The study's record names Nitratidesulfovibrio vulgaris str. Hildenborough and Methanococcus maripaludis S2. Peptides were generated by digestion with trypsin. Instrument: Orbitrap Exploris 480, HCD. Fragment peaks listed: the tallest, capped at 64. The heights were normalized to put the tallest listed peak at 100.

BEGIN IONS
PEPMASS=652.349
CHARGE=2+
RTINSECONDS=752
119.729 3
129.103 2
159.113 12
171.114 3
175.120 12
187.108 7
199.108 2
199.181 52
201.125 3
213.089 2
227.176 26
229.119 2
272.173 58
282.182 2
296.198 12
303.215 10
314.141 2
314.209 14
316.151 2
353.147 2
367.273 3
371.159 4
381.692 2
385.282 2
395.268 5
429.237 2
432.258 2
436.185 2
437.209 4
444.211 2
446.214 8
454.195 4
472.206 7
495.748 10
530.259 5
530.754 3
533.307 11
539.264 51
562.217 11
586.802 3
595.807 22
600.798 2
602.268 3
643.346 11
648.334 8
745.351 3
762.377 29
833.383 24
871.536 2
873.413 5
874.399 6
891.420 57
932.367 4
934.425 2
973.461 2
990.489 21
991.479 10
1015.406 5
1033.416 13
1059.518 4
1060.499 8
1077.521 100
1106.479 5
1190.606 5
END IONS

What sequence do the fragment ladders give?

The precursor at m/z 652.349 with charge 2+ has a neutral mass of 1302.683 Da.

With water plus a proton (19.018) as the starting point, the y ladder from the C-terminus reads:
y1 175.120: +156.102 = R
y2 303.215: +128.095 = K
y3 432.258: +129.043 = E
y4 533.307: +101.049 = T
y5 648.334: +115.027 = D
y6 762.377: +114.043 = N
y7 891.420: +129.043 = E
y8 990.489: +99.069 = V
y9 1077.521: +87.032 = S
y10 1190.606: +113.085 = L/I
Step from the final y ion to the whole peptide (MH+): 113.08 = L/I

b series, N-terminal residue first, counted from a proton (1.007):
b2 227.176: +226.169 = a gap consistent with L/I + L/I
b3 314.209: +87.033 = S

Match: LLSVENDTEKR, calculated mass 1302.678 Da. These steps cannot tell L from I.

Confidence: 99%
Peak identities: 175.120 is y1; 303.215 is y2; 432.258 is y3; 533.307 is y4; 648.334 is y5; 762.377 is y6; 381.692 is y6++; 891.420 is y7; 446.214 is y7++; 990.489 is y8; 495.748 is y8++; 1077.521 is y9; 539.264 is y9++; 1190.606 is y10; 595.807 is y10++; 227.176 is b2; 314.209 is b3; 745.351 is y6-NH3; 873.413 is y7-H2O; 874.399 is y7-NH3; 437.209 is y7-H2O++; 973.461 is y8-NH3; 1059.518 is y9-H2O; 1060.499 is y9-NH3; 530.259 is y9-H2O++; 530.754 is y9-NH3++; 586.802 is y10-H2O++; 296.198 is b3-H2O; 395.268 is b4-H2O; 199.181 is a2; 643.346 is p-H2O++; 159.113 is int. SV-CO; 187.108 is int. SV; 201.125 is int. LS; 229.119 is int. VE; 316.151 is int. SVE; 429.237 is int. LSVE
Further peaks fit a co-eluting peptide: TPDGTPYEGDPR (2+, m/z 652.79): 199.108 is b2; 272.173 is y2; 371.159 is b4; 472.206 is b5; 833.383 is y7; 934.425 is y8; 1033.416 is b10; 1106.479 is y10